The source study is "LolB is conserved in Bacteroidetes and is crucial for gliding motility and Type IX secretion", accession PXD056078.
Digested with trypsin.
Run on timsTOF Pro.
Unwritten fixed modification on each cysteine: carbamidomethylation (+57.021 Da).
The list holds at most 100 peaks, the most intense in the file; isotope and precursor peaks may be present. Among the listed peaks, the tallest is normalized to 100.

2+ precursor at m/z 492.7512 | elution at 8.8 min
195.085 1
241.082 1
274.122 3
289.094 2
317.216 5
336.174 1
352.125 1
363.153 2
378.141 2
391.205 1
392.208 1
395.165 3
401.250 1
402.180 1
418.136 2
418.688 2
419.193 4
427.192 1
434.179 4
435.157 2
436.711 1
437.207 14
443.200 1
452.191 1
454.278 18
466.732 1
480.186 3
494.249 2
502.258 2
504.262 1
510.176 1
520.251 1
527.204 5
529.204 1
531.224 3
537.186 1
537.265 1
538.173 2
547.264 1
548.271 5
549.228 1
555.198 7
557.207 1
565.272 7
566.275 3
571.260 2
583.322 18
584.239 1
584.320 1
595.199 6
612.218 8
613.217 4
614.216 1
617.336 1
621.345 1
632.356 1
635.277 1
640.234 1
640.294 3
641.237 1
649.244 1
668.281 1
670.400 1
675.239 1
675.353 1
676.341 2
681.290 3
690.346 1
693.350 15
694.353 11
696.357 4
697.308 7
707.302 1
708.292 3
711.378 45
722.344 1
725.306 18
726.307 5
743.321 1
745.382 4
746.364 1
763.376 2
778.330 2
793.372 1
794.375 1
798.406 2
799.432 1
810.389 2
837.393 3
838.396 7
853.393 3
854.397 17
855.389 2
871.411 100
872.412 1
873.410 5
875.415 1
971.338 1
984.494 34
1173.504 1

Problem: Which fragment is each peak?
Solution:
274.122 b2
317.216 y3
363.153 b6 2+
395.165 int. QEH
402.180 b3
418.136 int. CQE
452.191 int. QEHG
454.278 y4
531.224 b4
555.198 int. CQEH
583.322 y5
584.320 y5 isotope
668.281 b5
697.308 a6
707.302 b6-H2O
711.378 y6
725.306 b6
726.307 b6 isotope
810.389 a7
838.396 b7
853.393 y7-H2O
871.411 y7
872.412 y7 isotope
984.494 p

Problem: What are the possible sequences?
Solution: ICQEHGIK
Reliability: confident

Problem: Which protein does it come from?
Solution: Biotin carboxylase (BKM63_04425, A0A1J7CCE1), residues 94 to 101 (other genes whose proteins hold it: 1).

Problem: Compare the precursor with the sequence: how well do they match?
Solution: The calculated value is m/z 492.7502, and the resulting error is +2.0 ppm.

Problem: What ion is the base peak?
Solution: m/z 871.411 = y7; the last 7 residues (CQEHGIK), charge 1+.

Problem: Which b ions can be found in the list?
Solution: b2, b3, b4, b5, b6 and b7.